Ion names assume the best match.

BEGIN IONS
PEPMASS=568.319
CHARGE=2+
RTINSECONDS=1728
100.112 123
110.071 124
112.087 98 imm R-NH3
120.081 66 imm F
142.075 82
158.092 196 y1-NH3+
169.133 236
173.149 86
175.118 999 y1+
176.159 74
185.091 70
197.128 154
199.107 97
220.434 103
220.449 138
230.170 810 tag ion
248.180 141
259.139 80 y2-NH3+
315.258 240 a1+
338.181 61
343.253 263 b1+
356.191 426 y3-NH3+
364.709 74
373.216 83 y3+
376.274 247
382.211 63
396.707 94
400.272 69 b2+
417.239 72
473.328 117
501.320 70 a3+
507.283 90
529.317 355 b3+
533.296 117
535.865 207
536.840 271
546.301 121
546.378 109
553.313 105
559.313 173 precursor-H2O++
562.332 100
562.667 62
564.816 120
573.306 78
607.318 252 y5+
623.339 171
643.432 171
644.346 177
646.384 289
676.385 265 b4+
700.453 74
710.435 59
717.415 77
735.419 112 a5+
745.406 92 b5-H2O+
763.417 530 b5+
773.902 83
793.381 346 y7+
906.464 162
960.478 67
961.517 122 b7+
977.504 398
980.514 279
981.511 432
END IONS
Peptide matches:
  [+229.1629]-LGEFSPTR: 0.99
Chemical formula: C48[13C]4H83N12[15N]O15
Theoretical neutral mass: 1134.6236 Da
Bond coverage: 6 of 7
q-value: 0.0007
Taxon: Oceanidesulfovibrio marinus
Neutral mass: 1134.623 Da
Order taken from the database: P6-T7

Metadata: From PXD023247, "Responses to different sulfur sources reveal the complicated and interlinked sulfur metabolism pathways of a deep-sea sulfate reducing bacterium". Sample source (organism): Oceanidesulfovibrio marinus. Conditions of this sample: run type: fraction series; strain: CS1; material: cells. Proteolysis: trypsin. Peptides were fragmented with HCD and the spectra were recorded on Q Exactive Plus.